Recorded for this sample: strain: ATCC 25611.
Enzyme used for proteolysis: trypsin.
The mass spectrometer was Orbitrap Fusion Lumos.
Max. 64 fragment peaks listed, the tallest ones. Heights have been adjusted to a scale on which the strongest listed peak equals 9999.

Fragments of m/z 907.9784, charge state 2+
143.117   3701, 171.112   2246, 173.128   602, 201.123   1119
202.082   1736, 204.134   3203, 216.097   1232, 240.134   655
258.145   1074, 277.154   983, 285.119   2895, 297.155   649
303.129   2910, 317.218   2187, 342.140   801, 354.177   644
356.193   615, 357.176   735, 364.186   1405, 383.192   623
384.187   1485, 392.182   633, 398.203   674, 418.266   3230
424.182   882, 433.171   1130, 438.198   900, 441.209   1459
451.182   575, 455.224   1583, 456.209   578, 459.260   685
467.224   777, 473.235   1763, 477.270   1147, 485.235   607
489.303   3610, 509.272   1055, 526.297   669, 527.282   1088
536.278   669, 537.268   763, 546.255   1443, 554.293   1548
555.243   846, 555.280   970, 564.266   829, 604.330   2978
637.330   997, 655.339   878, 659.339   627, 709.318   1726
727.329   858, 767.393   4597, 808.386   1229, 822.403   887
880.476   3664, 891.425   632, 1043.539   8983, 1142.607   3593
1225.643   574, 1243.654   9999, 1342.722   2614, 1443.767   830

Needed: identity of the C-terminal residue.
Lysine, written K.

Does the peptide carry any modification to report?
No, none to report.

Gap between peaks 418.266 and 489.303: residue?
Taking the difference yields 71.037, in agreement with alanine (A), residue mass 71.037.

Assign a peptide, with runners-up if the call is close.
GISNTVTVYLYDATIGK, probability 99%

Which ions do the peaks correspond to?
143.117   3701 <a2>, 171.112   2246 <b2>, 173.128   602 <internal IS-CO>, 201.123   1119 <internal IS>
202.082   1736 <internal SN>, 204.134   3203 <y2>, 216.097   1232 <internal NT>, 240.134   655 <b3-H2O>
258.145   1074 <b3>, 277.154   983 <internal YL>, 285.119   2895 <internal SNT-H2O>, 297.155   649 <?>
303.129   2910 <internal SNT>, 317.218   2187 <y3>, 342.140   801 <?>, 354.177   644 <b4-H2O>
356.193   615 <?>, 357.176   735 <?>, 364.186   1405 <internal TVY>, 383.192   623 <?>
384.187   1485 <?>, 392.182   633 <internal LYD>, 398.203   674 <?>, 418.266   3230 <y4>
424.182   882 <?>, 433.171   1130 <?>, 438.198   900 <?>, 441.209   1459 <?>
451.182   575 <internal YDAT>, 455.224   1583 <b5-H2O>, 456.209   578 <b5-NH3>, 459.260   685 <?>
467.224   777 <?>, 473.235   1763 <b5>, 477.270   1147 <internal TVYL>, 485.235   607 <?>
489.303   3610 <y5>, 509.272   1055 <?>, 526.297   669 <?>, 527.282   1088 <?>
536.278   669 <?>, 537.268   763 <?>, 546.255   1443 <?>, 554.293   1548 <b6-H2O>
555.243   846 <internal YLYD>, 555.280   970 <b6-NH3>, 564.266   829 <?>, 604.330   2978 <y6>
637.330   997 <?>, 655.339   878 <b7-H2O>, 659.339   627 <?>, 709.318   1726 <?>
727.329   858 <?>, 767.393   4597 <y7>, 808.386   1229 <?>, 822.403   887 <?>
880.476   3664 <y8>, 891.425   632 <?>, 1043.539   8983 <y9>, 1142.607   3593 <y10>
1225.643   574 <y11-H2O>, 1243.654   9999 <y11>, 1342.722   2614 <y12>, 1443.767   830 <y13>

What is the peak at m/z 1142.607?
The signal at m/z 1142.607 corresponds to y10, namely the last 10 residues (VYLYDATIGK), charge 1+.

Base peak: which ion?
The signal at m/z 1243.654 is annotated y11: the last 11 residues (TVYLYDATIGK), charge 1+.

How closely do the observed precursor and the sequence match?
m/z calculated: 907.9804. Resulting error: -2.2 ppm.

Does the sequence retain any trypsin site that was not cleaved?
Count: 0.